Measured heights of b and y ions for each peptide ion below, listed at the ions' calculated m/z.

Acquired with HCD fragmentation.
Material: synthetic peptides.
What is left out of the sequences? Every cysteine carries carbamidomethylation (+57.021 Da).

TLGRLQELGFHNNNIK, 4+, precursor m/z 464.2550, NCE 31
> (147.113,19) [y1+]
> (215.139,9) [b2+]
> (260.197,4) [y2+]
> (272.160,1) [b3+]
> (335.206,2) [b6++]
> (370.196,19) [y6++]
> (374.240,2) [y3+]
> (443.730,6) [y7++]
> (472.241,8) [y8++]
> (488.283,4) [y4+]
> (528.783,11) [y9++]
> (547.294,100) [y14+++]
> (584.988,28) [y15+++]
> (602.326,16) [y5+]
> (626.844,1) [b11++]
> (657.333,1) [y11++]
> (669.404,2) [b6+]
> (713.875,2) [y12++]
> (739.385,16) [y6+]
> (886.453,3) [y7+]
> (943.474,6) [y8+]
> (1056.558,1) [y9+]

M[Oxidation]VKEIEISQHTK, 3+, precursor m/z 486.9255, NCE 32
> (147.113,7) [y1+]
> (247.111,8) [b2+]
> (248.160,12) [y2+]
> (252.628,1) [b4++]
> (300.659,12) [y5++]
> (309.170,1) [b5++]
> (357.201,11) [y6++]
> (373.691,6) [b6++]
> (375.206,4) [b3+]
> (385.219,26) [y3+]
> (421.722,1) [y7++]
> (430.233,1) [b7++]
> (504.249,26) [b4+]
> (513.278,9) [y4+]
> (537.779,1) [b9++]
> (542.785,1) [y9++]
> (600.310,100) [y5+]
> (606.308,2) [b10++]
> (606.833,7) [y10++]
> (617.333,29) [b5+]
> (656.367,2) [y11++]
> (656.832,2) [b11++]
> (713.394,41) [y6+]
> (746.375,46) [b6+]
> (842.437,10) [y7+]
> (859.459,3) [b7+]
> (955.521,2) [y8+]
> (1074.550,2) [b9+]
> (1084.563,2) [y9+]

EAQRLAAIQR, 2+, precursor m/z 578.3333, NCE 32
> (175.119,100) [y1+]
> (201.087,11) [b2+]
> (303.178,16) [y2+]
> (416.262,12) [y3+]
> (485.247,18) [b4+]
> (487.299,23) [y4+]
> (513.812,98) [y9++]
> (558.336,69) [y5+]
> (669.368,14) [b6+]
> (671.420,57) [y6+]
> (740.405,46) [b7+]
> (853.489,65) [b8+]
> (981.548,65) [b9+]

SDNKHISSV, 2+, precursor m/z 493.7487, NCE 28
> (118.086,67) [y1+]
> (203.066,100) [b2+]
> (205.118,63) [y2+]
> (292.150,28) [y3+]
> (348.177,14) [b6++]
> (391.693,69) [b7++]
> (392.719,51) [y7++]
> (435.209,25) [b8++]
> (450.233,24) [y8++]
> (582.263,32) [b5+]
> (695.347,72) [b6+]
> (782.379,41) [b7+]
> (784.431,21) [y7+]

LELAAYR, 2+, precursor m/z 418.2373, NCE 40
> (175.119,100) [y1+]
> (243.134,45) [b2+]
> (338.182,12) [y2+]
> (409.219,29) [y3+]
> (480.257,63) [y4+]
> (593.341,98) [y5+]
> (722.383,39) [y6+]

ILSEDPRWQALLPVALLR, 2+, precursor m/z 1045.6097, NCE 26
> (175.119,1) [y1+]
> (668.445,1) [y6+]
> (766.975,100) [y13++]
> (781.529,1) [y7+]
> (811.431,1) [b7+]
> (824.488,1) [y14++]
> (845.470,1) [b15++]
> (965.651,1) [y9+]
> (1093.709,1) [y10+]
> (1279.788,1) [y11+]
> (1422.774,1) [b12+]

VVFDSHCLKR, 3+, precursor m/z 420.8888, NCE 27
> (175.119,7) [y1+]
> (199.144,11) [b2+]
> (288.668,1) [y4++]
> (303.214,2) [y2+]
> (357.197,7) [y5++]
> (400.713,28) [y6++]
> (416.298,2) [y3+]
> (458.227,13) [y7++]
> (531.761,100) [y8++]
> (576.329,9) [y4+]
> (581.295,25) [y9++]
> (713.388,3) [y5+]
> (800.420,4) [y6+]
> (915.447,3) [y7+]

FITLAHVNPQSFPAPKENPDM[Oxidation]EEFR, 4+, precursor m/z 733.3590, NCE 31
> (175.119,22) [y1+]
> (226.119,22) [y3++]
> (261.160,42) [b2+]
> (322.187,17) [y2+]
> (362.207,11) [b3+]
> (451.230,4) [y3+]
> (470.197,4) [y7++]
> (497.279,5) [b9++]
> (525.908,11) [y13+++]
> (561.309,5) [b10++]
> (580.273,7) [y4+]
> (604.825,10) [b11++]
> (678.979,6) [y17+++]
> (683.388,8) [b6+]
> (704.314,100) [y11++]
> (727.308,14) [y5+]
> (739.833,14) [y12++]
> (782.456,11) [b7+]
> (788.359,100) [y13++]
> (819.381,8) [y21+++]
> (857.076,6) [y22+++]
> (861.893,15) [y14++]
> (890.759,25) [y23+++]
> (896.499,46) [b8+]
> (905.409,26) [y15++]
> (928.453,9) [y24+++]
> (939.388,22) [y7+]
> (969.439,6) [y16++]
> (1017.965,8) [y17++]
> (1053.431,12) [y8+]
> (1182.473,10) [y9+]
> (1407.621,9) [y11+]

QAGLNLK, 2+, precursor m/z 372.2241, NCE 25
> (147.113,56) [y1+]
> (200.103,7) [b2+]
> (244.166,7) [y4++]
> (260.197,41) [y2+]
> (272.676,13) [y5++]
> (308.195,8) [y6++]
> (374.240,89) [y3+]
> (487.324,12) [y4+]
> (544.345,100) [y5+]
> (597.336,7) [b6+]
> (615.382,20) [y6+]

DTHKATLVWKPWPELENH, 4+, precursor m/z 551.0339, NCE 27
> (156.077,100) [y1+]
> (217.082,16) [b2+]
> (270.120,10) [y2+]
> (327.664,10) [b6++]
> (369.674,50) [y6++]
> (384.206,32) [b7++]
> (399.162,18) [y3+]
> (433.740,31) [b8++]
> (478.910,14) [y11+++]
> (482.236,22) [b4+]
> (488.598,27) [b12+++]
> (511.241,13) [y8++]
> (512.246,34) [y4+]
> (526.780,11) [b9++]
> (553.273,11) [b5+]
> (575.288,15) [y9++]
> (641.289,20) [y5+]
> (662.351,46) [y16+++]
> (668.328,66) [y10++]
> (717.862,46) [y11++]
> (732.393,22) [b12++]
> (738.342,40) [y6+]
> (767.405,18) [b7+]
> (845.441,12) [b14++]
> (1021.474,39) [y8+]

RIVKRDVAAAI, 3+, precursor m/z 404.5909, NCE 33
> (132.102,58) [y1+]
> (203.139,15) [y2+]
> (270.192,1) [b2+]
> (274.176,1) [y3+]
> (327.232,3) [b5++]
> (369.261,2) [b3+]
> (384.746,23) [b6++]
> (434.280,6) [b7++]
> (469.798,38) [b8++]
> (505.317,100) [b9++]
> (540.835,63) [b10++]
> (768.484,1) [b6+]
> (938.589,1) [b8+]
> (1009.627,1) [b9+]

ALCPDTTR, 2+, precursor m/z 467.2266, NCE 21
> (175.119,2) [y1+]
> (185.128,19) [b2+]
> (276.167,1) [y2+]
> (295.151,2) [y5++]
> (345.159,43) [b3+]
> (375.166,99) [y6++]
> (377.214,3) [y3+]
> (431.708,4) [y7++]
> (492.241,2) [y4+]
> (589.294,100) [y5+]
> (749.325,46) [y6+]
> (862.409,1) [y7+]

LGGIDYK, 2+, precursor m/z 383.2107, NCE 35
> (147.113,89) [y1+]
> (171.113,37) [b2+]
> (228.134,19) [b3+]
> (310.176,99) [y2+]
> (425.203,23) [y3+]
> (595.309,23) [y5+]
> (652.330,100) [y6+]

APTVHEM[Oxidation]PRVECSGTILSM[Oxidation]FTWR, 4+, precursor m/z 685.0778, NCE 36
> (169.097,20) [b2+]
> (175.119,49) [y1+]
> (270.145,24) [b3+]
> (361.198,27) [y2+]
> (369.213,15) [b4+]
> (422.195,7) [y6++]
> (462.246,43) [y3+]
> (478.737,6) [y7++]
> (506.272,19) [b5+]
> (609.314,98) [y4+]
> (632.310,11) [b17+++]
> (632.311,11) [b11++]
> (635.315,19) [b6+]
> (657.829,7) [y11++]
> (712.326,17) [b12++]
> (755.842,13) [b13++]
> (756.350,38) [y5+]
> (784.353,58) [b14++]
> (790.366,11) [y19+++]
> (834.877,90) [b15++]
> (843.382,100) [y6+]
> (891.419,21) [b16++]
> (956.466,42) [y7+]